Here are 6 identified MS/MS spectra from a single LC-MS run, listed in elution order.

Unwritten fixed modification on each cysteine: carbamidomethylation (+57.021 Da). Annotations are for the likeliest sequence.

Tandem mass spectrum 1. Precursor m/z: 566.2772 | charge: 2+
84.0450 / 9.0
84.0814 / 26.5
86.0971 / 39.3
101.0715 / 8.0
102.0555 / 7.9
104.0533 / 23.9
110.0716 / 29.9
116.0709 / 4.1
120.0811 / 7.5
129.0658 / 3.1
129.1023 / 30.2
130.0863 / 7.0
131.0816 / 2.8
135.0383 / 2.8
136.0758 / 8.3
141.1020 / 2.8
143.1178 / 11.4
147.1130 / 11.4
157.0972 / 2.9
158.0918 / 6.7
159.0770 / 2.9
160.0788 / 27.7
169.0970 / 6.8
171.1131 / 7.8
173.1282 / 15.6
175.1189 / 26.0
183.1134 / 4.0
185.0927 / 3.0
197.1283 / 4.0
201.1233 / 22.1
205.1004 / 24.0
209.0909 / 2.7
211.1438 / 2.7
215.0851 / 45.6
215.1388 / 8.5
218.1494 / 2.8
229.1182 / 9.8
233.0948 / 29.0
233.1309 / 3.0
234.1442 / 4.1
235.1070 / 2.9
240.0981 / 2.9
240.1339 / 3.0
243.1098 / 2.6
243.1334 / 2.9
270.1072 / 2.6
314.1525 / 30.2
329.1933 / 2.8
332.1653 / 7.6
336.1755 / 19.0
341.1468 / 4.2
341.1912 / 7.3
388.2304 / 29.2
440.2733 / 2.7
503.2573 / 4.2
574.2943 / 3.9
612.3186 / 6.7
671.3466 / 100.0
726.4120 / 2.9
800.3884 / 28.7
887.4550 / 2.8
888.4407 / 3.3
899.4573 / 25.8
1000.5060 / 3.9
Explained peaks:
y1 +R	175.1189
y4 +GGV	388.2304
y5 +D	503.2573
y6 +A	574.2943
y7 +P	671.3466
y7(2+)	336.1755
y8 +E	800.3884
y9 +V	899.4573
y10 +T	1000.5060
b2 +MT	233.0948
b3 +V	332.1653
y1-NH3	158.0918
b2-H2O	215.0851
b3-H2O	314.1525
a2	205.1004
int GV-CO	129.1023
int PA-CO	141.1020
int GV	157.0972
int PA	169.0970
int TV-CO	173.1282
int TV-H2O	183.1134
int TV	201.1233
int VE	229.1182
int PADG	341.1468
imm(E-H2O)	84.0450
imm(E)	102.0555
imm(M)	104.0533
Ranked matches:
1) MTVEPADGGVR	99%
Order taken from the database: G8-V10

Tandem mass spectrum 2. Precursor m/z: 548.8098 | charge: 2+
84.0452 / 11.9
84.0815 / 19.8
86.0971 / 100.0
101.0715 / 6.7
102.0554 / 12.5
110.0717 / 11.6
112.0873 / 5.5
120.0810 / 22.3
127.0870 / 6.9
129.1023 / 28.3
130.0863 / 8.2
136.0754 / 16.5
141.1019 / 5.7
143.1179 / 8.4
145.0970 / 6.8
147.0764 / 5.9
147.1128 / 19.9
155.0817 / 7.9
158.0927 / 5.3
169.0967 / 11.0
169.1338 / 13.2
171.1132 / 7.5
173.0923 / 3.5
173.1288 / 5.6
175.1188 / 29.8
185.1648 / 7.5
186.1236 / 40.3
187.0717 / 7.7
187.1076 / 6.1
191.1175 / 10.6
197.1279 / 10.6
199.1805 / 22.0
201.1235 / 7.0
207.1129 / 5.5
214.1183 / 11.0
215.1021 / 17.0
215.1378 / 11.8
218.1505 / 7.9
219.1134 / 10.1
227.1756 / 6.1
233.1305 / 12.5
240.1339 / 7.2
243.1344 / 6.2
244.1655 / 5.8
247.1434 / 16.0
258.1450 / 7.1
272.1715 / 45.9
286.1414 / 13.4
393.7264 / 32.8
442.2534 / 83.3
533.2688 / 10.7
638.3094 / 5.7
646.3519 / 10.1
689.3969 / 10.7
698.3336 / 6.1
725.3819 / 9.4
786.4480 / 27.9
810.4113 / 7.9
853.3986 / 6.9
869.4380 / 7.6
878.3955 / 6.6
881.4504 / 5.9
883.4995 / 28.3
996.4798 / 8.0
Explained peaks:
y1 +R	175.1188
y7	689.3969
y8 +P	786.4480
y8(2+)	393.7264
y9 +P	883.4995
y9(2+)	442.2534
b2 +NV	214.1183
y1-NH3	158.0927
a2	186.1236
int GSL-H2O	240.1339
int GSL	258.1450
imm(L/I)	86.0971
imm(R-NH3)	112.0873
Ranked matches:
1) NVPPGSLAVSR	90%
Order taken from the database: N1-V2, G5-S10

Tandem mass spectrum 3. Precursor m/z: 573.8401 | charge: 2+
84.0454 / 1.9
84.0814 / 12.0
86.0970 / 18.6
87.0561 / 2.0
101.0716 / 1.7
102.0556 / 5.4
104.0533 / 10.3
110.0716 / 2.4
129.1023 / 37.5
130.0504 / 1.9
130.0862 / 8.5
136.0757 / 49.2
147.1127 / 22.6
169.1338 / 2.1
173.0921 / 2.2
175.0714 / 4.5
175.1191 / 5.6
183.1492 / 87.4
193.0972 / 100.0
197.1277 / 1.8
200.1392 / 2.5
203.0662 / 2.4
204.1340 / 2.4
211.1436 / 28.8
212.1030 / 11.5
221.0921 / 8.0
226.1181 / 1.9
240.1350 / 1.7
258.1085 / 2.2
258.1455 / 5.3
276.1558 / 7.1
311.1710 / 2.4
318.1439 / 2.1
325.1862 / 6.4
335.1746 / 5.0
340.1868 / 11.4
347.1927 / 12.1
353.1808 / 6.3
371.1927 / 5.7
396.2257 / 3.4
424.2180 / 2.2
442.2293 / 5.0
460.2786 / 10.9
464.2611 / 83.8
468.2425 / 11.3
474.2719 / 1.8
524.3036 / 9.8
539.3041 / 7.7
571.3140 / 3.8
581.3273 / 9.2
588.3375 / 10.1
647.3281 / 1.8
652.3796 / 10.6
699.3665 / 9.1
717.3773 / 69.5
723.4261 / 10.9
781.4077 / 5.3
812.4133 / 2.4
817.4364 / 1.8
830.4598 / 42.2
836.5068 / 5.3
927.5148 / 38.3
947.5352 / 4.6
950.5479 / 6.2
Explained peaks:
y1 +R	175.1191
y4 +HLN	539.3041
y5 +I	652.3796
y6 +A	723.4261
y7 +L	836.5068
y8 +N	950.5479
y9(2+) +P	524.3036
b2 +VP	197.1277
b3 +N	311.1710
a2	169.1338
imm(L/I)	86.0970
imm(N)	87.0561
imm(H)	110.0716
Ranked matches:
1) VPNLAIHLNR	90%
Order taken from the database: H7-N9
Further peaks fit a co-eluting peptide: GYPIEQLAEK [z=2] - y1 147.1127, b2 221.0921, y2 276.1558, b3 318.1439, y3 347.1927, y6 717.3773, y7 830.4598, y8 927.5148

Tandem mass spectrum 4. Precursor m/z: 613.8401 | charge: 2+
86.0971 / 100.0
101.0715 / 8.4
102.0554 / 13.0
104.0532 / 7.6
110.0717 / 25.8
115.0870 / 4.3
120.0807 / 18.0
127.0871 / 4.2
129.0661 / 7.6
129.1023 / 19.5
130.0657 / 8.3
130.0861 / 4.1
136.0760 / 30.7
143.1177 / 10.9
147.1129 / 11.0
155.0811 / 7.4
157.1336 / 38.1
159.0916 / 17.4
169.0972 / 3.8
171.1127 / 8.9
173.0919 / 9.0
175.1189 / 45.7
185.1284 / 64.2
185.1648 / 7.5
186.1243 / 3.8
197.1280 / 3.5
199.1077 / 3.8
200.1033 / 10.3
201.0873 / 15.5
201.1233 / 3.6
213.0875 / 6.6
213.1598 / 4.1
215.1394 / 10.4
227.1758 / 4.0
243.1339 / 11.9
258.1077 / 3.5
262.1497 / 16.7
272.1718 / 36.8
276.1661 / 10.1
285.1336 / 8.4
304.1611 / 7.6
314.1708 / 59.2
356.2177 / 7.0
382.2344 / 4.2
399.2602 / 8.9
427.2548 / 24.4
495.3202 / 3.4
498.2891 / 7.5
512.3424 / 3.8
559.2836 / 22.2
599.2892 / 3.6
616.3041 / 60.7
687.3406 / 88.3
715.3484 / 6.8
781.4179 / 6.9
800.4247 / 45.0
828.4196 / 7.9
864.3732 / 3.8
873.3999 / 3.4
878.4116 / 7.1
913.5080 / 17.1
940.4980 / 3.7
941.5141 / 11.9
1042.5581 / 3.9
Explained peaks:
y1 +R	175.1189
y2 +S	262.1497
y5 +PAE	559.2836
y6 +G	616.3041
y7 +A	687.3406
y8 +L	800.4247
y9 +L	913.5080
y10 +E	1042.5581
b2 +LA	185.1284
b3 +E	314.1708
b4 +L	427.2548
a2	157.1336
a4	399.2602
int AG-CO	101.0715
int GP-CO	127.0871
int AG	129.0661
int GP	155.0811
int PA	169.0972
int AE-CO	173.0919
int AE	201.0873
int EL-CO	215.1394
int LL	227.1758
int EL	243.1339
int ELL	356.2177
imm(L/I)	86.0971
imm(E)	102.0554
Ranked matches:
1) LAELLAGPAESR	90%
Order taken from the database: L1-A2, P8-E10

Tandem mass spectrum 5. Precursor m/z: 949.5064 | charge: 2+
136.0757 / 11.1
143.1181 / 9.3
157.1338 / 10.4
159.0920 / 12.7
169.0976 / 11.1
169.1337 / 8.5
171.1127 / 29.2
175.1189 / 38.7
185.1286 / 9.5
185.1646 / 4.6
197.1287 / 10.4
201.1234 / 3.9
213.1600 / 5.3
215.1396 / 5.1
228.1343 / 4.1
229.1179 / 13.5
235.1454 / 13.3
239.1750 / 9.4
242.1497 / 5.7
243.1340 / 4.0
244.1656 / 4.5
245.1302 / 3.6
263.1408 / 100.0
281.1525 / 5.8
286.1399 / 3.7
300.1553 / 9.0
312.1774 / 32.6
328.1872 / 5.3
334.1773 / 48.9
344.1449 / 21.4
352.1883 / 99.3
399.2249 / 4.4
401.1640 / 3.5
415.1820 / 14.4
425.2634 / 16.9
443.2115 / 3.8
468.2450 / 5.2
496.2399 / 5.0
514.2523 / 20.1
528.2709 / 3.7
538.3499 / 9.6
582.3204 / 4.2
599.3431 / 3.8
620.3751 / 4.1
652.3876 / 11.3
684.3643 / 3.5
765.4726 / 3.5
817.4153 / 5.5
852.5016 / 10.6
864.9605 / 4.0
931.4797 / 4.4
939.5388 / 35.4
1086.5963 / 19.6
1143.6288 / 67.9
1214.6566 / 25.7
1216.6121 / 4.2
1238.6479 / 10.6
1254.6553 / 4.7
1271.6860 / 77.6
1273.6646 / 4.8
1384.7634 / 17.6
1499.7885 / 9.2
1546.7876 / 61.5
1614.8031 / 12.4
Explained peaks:
y1 +R	175.1189
y2 +H	312.1774
y3 +I	425.2634
y4 +L	538.3499
y5 +N	652.3876
y6 +L	765.4726
y7 +S	852.5016
y8 +S	939.5388
y9 +F	1086.5963
y10 +G	1143.6288
y11 +A	1214.6566
y12 +G	1271.6860
y13 +L	1384.7634
y14 +D	1499.7885
y15 +D	1614.8031
b2 +VA	171.1127
b4 +LD	399.2249
b5 +D	514.2523
b7 +LG	684.3643
y12-NH3	1254.6553
b5-H2O	496.2399
a2	143.1181
int AL-CO	157.1338
int AL	185.1286
int SL	201.1234
int LN	228.1343
int LD	229.1179
int LGA	242.1497
int DLG	286.1399
int ALD	300.1553
int LDD	344.1449
int DDLG	401.1640
int ALDD	415.1820
Ranked matches:
1) VALDDLGAGFSSLNLIHR	99%
Order taken from the database: V1-A2

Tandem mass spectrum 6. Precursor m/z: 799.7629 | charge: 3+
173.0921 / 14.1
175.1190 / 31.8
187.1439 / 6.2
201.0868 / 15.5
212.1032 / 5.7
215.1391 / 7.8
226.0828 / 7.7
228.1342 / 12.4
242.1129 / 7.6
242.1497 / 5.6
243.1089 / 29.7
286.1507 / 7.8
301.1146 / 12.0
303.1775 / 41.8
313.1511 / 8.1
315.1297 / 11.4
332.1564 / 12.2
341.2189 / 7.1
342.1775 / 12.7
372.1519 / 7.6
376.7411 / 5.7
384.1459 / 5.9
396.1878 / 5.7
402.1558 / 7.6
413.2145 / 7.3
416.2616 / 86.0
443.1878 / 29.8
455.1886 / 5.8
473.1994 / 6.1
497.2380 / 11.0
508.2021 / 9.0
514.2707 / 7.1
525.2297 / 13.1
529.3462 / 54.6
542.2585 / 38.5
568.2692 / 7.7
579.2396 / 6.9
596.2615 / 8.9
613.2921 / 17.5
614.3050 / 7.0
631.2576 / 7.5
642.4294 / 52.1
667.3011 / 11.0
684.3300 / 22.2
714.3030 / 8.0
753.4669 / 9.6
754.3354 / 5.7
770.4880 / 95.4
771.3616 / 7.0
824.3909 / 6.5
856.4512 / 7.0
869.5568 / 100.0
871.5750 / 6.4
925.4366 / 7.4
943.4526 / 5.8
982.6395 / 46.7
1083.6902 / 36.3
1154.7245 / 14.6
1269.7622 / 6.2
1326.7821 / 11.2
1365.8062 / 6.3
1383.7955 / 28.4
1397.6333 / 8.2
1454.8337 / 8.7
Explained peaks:
y1 +R	175.1190
y2 +Q	303.1775
y3 +I	416.2616
y4 +L	529.3462
y5 +L	642.4294
y6 +Q	770.4880
y7 +V	869.5568
y8 +L	982.6395
y9 +T	1083.6902
y10 +A	1154.7245
y11 +D	1269.7622
y12 +G	1326.7821
y13 +G	1383.7955
y14 +A	1454.8337
b2 +AE	201.0868
b3 +N	315.1297
b4 +Q	443.1878
b5 +V	542.2585
b6 +A	613.2921
b7 +A	684.3300
b8 +S	771.3616
b10 +AT	943.4526
y2-NH3	286.1507
y6-NH3	753.4669
b5-NH3	525.2297
b6-NH3	596.2615
b7-NH3	667.3011
b8-NH3	754.3354
b9-H2O	824.3909
b10-H2O	925.4366
b16-H2O	1397.6333
a2	173.0921
int TL-CO	187.1439
int TL	215.1391
int QV	228.1342
int QL	242.1497
int NQ	243.1089
int AGGD	301.1146
int LVQ	341.2189
int NQV	342.1775
int ENQ	372.1519
int NQVA	413.2145
Ranked matches:
1) AENQVAASATAGGDATLVQLLIQR	99%
Order taken from the database: A1-E2, A9-T10

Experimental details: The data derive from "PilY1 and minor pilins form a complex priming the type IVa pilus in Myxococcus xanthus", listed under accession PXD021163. The sample was prepared from Myxococcus xanthus DK 1622. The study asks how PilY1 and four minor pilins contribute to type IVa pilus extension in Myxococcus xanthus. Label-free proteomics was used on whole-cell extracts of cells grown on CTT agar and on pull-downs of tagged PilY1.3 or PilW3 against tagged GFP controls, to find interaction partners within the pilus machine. The protease used was trypsin. Measured on Q Exactive.